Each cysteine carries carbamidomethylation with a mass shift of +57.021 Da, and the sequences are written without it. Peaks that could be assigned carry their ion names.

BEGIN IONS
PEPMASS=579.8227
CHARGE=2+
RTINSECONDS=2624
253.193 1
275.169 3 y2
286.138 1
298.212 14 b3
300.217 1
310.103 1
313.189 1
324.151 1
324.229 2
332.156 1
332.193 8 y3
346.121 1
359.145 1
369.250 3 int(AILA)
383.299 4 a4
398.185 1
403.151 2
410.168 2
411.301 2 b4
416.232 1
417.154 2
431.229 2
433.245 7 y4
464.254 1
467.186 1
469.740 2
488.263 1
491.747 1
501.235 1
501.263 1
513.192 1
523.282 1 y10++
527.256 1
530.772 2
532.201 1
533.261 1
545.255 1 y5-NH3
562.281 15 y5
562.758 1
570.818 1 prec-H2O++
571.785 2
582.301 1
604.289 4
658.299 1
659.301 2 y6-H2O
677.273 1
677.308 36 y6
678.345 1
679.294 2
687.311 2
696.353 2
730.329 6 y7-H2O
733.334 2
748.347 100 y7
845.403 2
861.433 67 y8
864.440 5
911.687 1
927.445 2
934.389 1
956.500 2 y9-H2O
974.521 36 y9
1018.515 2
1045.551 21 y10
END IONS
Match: LAILADETGQK (prob. 0.99)
Modifications: none
Elemental formula: C50H87N13O18
Calculated mass: 1157.6292 Da
Mass error: +1.4 ppm
Bond coverage: 9 of 10

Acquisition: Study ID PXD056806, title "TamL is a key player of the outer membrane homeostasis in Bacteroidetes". Sample origin: Flavobacterium johnsoniae. Experimental condition: medium: CYE medium. The peptides result from digestion with trypsin. Spectrometer: timsTOF Pro.